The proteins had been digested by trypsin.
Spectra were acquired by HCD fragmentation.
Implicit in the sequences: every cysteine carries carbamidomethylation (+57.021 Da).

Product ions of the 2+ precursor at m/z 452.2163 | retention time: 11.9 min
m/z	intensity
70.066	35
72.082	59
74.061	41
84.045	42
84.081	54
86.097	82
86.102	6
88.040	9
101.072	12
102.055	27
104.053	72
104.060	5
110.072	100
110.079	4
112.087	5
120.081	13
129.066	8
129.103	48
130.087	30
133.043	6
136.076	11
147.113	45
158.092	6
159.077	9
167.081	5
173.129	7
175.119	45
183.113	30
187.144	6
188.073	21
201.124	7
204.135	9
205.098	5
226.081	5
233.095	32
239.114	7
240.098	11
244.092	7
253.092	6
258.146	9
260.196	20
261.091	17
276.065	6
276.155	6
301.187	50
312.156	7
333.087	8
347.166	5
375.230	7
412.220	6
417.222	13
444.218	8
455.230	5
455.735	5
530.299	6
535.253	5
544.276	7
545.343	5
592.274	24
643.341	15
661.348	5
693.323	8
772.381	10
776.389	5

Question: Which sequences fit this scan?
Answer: MEVDQPGK
Confidence: 0.99
Next best: none

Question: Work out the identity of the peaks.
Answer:
| m/z | ion |
|---|---|
| 147.113 | y1 |
| 204.135 | y2 |
| 301.187 | y3 |
| 544.276 | y5 |
| 643.341 | y6 |
| 772.381 | y7 |
| 261.091 | b2 |
| 129.103 | y1-H2O |
| 130.087 | y1-NH3 |
| 412.220 | y4-NH3 |
| 233.095 | a2 |
| 70.066 | imm P |
| 72.082 | imm V |
| 84.045 | imm E-H2O |
| 84.081 | imm K-NH3 |
| 88.040 | imm D |
| 101.072 | imm Q |
| 102.055 | imm E |
| 104.053 | imm M |

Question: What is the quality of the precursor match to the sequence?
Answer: With a calculated m/z of 452.2157, the error comes to +1.4 ppm.

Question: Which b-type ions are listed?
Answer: b2.

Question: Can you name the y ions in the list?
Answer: y1, y2, y3, y5, y6 and y7.